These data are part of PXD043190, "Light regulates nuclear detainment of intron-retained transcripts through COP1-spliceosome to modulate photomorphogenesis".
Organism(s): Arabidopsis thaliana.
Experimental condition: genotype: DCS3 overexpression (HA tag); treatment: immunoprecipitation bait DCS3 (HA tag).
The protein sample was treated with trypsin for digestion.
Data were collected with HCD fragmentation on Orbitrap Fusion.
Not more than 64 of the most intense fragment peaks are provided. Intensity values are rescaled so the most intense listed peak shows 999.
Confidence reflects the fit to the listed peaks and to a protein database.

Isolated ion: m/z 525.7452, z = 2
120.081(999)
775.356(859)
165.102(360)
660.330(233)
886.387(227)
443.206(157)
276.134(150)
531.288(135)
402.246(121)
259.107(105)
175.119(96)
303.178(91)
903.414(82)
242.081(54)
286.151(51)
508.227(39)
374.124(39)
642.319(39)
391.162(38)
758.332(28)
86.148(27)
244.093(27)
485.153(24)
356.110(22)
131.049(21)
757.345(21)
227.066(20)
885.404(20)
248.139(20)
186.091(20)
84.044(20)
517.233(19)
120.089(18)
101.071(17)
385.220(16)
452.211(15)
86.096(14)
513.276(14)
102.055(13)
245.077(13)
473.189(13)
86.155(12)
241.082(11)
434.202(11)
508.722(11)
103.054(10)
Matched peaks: imm. E-H2O = 84.044, imm. L/I = 86.096, imm. Q = 101.071, imm. E = 102.055, imm. F = 120.081, y1 = 175.119, int ED-H2O = 227.066, int QD = 244.093, int ED = 245.077, a2 = 248.139, b2-NH3 = 259.107, b2 = 276.134, y2-NH3 = 286.151, y2 = 303.178, b3 = 391.162, y7-H2O++ = 443.206, y7++ = 452.211, int DLED = 473.189, p-NH3++ = 517.233, y5-H2O = 642.319, y5 = 660.330, y6-H2O = 757.345, y6-NH3 = 758.332, y6 = 775.356, y7-H2O = 885.404, y7-NH3 = 886.387, y7 = 903.414
Possible identities:
  FQDLEDQR (80%)
  FQDELDQR (20%)
These differ by one swap of neighbours.
Observed mass: 1049.476 Da